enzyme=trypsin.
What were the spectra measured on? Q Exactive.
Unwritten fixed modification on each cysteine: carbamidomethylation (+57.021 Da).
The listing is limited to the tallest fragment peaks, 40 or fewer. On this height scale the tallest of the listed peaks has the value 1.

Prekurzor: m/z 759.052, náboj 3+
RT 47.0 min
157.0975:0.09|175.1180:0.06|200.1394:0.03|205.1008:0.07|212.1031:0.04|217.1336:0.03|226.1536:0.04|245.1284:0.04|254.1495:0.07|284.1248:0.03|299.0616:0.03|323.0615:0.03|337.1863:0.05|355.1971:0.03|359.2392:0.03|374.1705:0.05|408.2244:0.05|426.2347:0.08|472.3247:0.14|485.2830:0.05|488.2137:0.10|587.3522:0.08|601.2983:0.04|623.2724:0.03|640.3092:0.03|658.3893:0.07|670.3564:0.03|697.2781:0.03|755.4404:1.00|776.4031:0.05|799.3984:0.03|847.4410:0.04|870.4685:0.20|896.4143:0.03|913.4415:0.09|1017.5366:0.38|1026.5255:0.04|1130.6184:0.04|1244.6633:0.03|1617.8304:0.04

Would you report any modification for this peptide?
No, none to report.

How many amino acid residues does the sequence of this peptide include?
Length: 21 residues.

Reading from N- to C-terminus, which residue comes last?
R (arginine).

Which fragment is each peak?
157.10 int GV
175.12 y1
205.10 a2
217.13 int PF-CO
245.13 int PF
254.15 int PGV
284.12 int DPA
355.20 int PGVT
359.24 y3
374.17 int PFE
426.23 int PGVTA
472.32 y4
488.21 int PFEN
587.35 y5
601.30 int PFENI
640.31 b7-H2O
658.39 y6
755.44 y7
870.47 y8
1017.54 y9
1130.62 y10
1244.66 y11
1617.83 y14

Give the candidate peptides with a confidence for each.
TMPGVTAPFENIFDPADLLAR (prob. 99%)

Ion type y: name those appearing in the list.
y1, y3, y4, y5, y6, y7, y8, y9, y10, y11 and y14.

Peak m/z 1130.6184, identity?
m/z 1130.6184 represents y10, namely the last 10 residues (IFDPADLLAR), charge 1+.